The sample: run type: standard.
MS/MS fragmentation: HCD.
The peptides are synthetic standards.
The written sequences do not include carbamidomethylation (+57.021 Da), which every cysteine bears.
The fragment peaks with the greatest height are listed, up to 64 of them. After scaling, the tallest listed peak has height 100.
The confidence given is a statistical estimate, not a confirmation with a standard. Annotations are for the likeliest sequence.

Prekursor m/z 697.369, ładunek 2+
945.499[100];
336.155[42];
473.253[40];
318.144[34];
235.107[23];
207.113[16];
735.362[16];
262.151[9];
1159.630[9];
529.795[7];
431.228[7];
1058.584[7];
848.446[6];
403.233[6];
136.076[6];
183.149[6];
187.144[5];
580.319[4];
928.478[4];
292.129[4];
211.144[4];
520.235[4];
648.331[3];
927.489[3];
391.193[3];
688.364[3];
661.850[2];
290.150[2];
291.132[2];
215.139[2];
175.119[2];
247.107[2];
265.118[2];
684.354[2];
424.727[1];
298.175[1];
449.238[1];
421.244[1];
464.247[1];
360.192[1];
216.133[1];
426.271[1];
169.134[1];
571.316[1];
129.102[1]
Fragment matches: 175.119 y1 +R | 262.151 y2 +S | 391.193 y3 +E | 520.235 y4 +E | 648.331 y5 +K | 735.362 y6 +S | 848.446 y7 +I | 424.727 y7++ | 945.499 y8 +P | 473.253 y8++ | 1058.584 y9 +L | 529.795 y9++ | 1159.630 y10 +T | 580.319 y10++ | 661.850 y11++ +Y | 235.107 b2 +AY | 336.155 b3 +T | 449.238 b4 +L | 927.489 y8-H2O | 928.478 y8-NH3 | 464.247 y8-H2O++ | 571.316 y10-H2O++ | 318.144 b3-H2O | 431.228 b4-H2O | 207.113 a2 | 421.244 a4 | 688.364 precursor-H2O++ | 183.149 LP-CO internal | 187.144 TL-CO internal | 211.144 LP internal | 215.139 TL internal | 216.133 SK internal | 247.107 YT-H2O internal | 265.118 YT internal | 298.175 PIS internal | 426.271 PISK internal | 684.354 PISKEE internal | 136.076 imm. Y
Match: AYTLPISKEESR
P(correct): 0.99
Molecular formula: C61H100N16O21 | Calculated monoisotopic mass: 1392.7249 Da | Backbone bonds with an ion: 11 of 11 | Observed mass: 1392.723 Da